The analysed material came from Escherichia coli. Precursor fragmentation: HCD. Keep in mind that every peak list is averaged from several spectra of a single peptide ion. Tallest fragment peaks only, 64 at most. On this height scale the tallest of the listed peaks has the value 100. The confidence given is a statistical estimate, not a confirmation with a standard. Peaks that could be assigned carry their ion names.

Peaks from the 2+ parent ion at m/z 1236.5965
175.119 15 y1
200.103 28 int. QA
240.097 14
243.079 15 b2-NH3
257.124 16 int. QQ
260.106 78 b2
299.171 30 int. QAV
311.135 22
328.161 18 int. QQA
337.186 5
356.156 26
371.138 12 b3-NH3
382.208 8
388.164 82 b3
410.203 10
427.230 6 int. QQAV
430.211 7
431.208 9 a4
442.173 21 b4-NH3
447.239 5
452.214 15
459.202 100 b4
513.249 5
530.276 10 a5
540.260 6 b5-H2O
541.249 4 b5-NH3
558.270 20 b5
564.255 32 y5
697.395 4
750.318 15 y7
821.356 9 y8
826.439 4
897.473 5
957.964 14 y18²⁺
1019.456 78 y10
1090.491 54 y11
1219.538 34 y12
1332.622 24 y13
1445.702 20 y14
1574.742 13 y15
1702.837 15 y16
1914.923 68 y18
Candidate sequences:
- MQQAVPDKELLEAPTAGEGATC(cam)R [very strong, 99%]
Mods: carbamidomethylation on C22; Bond coverage: 15 of 22; Source protein: Quinolinate synthase (nadA, P11458); Organism: Escherichia coli